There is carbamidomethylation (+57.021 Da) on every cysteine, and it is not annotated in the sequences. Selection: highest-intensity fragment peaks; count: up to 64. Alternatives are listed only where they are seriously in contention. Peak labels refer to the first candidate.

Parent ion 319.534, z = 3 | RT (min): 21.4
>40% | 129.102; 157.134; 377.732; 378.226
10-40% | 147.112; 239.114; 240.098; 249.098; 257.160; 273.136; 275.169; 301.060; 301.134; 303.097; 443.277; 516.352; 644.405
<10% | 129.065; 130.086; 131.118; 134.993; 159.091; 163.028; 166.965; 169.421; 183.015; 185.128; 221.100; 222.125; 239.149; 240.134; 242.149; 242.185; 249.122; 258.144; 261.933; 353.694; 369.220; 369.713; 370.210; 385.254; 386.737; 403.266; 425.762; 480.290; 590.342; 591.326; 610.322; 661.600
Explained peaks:
129.102,y1-H2O
130.086,y1-NH3
147.112,y1
157.134,a2
185.128,b2
242.149,internal LQ
242.185,internal LK
257.160,y2-H2O
258.144,y2-NH3
275.169,y2
370.210,internal LQQ
378.226,y6-NH3(2+)
385.254,y3-H2O
386.737,y6(2+)
403.266,y3
443.277,y7(2+)
516.352,y4
644.405,y5
Ranked matches:
1. ALQQLKQK - near certain
Formula: C42H77N13O12 | Calculated mass: 955.5815 Da | Bonds covered: 7 of 7 | Neutral mass: 955.580 Da | Order not fixed by the main ion series: none

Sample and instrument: This sample is of Homo sapiens origin. Proteolytic enzyme: trypsin. Ion dissociation was performed by HCD.